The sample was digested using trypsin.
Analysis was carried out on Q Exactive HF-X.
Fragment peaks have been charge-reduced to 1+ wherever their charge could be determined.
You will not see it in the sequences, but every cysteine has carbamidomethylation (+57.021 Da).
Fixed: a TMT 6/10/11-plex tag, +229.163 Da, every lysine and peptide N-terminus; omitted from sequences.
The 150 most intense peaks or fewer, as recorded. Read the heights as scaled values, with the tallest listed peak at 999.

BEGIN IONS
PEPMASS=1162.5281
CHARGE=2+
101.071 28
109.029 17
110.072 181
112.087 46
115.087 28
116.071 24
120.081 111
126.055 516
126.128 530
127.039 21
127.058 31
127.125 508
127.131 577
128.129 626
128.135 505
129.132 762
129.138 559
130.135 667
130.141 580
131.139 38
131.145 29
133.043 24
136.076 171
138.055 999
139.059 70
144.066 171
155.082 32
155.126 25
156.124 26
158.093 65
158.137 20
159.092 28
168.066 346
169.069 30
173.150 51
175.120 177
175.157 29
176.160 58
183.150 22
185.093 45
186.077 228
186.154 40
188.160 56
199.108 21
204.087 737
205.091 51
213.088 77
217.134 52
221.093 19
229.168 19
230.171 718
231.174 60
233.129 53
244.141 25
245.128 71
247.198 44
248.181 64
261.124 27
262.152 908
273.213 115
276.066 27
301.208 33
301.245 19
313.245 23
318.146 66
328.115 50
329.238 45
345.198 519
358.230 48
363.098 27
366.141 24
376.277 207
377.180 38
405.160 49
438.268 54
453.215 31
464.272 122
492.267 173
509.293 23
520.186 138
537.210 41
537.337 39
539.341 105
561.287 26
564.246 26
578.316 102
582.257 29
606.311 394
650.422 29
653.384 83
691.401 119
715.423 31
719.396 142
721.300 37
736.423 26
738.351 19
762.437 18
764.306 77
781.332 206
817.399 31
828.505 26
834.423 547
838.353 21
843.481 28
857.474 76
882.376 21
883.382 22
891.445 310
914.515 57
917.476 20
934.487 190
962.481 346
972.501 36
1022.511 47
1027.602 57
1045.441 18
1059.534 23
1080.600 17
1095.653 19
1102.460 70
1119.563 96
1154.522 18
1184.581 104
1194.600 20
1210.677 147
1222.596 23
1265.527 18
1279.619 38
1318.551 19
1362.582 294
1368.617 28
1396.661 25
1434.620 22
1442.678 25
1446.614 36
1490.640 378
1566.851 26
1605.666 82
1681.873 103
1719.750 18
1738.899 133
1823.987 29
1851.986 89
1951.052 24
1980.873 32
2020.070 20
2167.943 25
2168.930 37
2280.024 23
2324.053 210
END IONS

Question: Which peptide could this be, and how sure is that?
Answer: DFNLDGAPYGYTPFCDSR - very high

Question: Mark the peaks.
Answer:
m/z 112.087: R-NH3 immonium
m/z 120.081: F immonium
m/z 126.128: reporter
m/z 127.125: reporter
m/z 127.131: reporter
m/z 128.129: reporter
m/z 128.135: reporter
m/z 129.132: reporter
m/z 129.138: reporter
m/z 130.135: reporter
m/z 130.141: reporter
m/z 131.139: reporter
m/z 131.145: reporter
m/z 133.043: C(cam) immonium
m/z 136.076: Y immonium
m/z 158.093: y1-NH3+
m/z 175.120: y1+
m/z 199.108: TP internal
m/z 221.093: YG internal
m/z 230.171: cleaved tag
m/z 231.174: cleaved tag M+1
m/z 233.129: PY-CO internal
m/z 244.141: y2-H2O+
m/z 245.128: y2-NH3+
m/z 261.124: PY internal
m/z 262.152: y2+
m/z 276.066: CD internal
m/z 318.146: PYG internal
m/z 345.198: b1+
m/z 363.098: CDS internal
m/z 377.180: y3+
m/z 405.160: PFC internal
m/z 464.272: a2+
m/z 492.267: b2+
m/z 520.186: y4-NH3+
m/z 537.210: y4+
m/z 578.316: a3+
m/z 582.257: PYGYT internal
m/z 606.311: b3+
m/z 691.401: a4+
m/z 719.396: b4+
m/z 764.306: y6-NH3+
m/z 781.332: y6+
m/z 817.399: b5-NH3+
m/z 834.423: b5+
m/z 882.376: y7+
m/z 883.382: y7+ M+1
m/z 891.445: b6+
m/z 934.487: a7+
m/z 962.481: b7+
m/z 1045.441: y8+
m/z 1059.534: b8+
m/z 1102.460: y9+
m/z 1194.600: a9+
m/z 1222.596: b9+
m/z 1265.527: y10+
m/z 1279.619: b10+
m/z 1362.582: y11+
m/z 1442.678: b11+
m/z 1490.640: y13+
m/z 1605.666: y14+
m/z 2324.053: prec+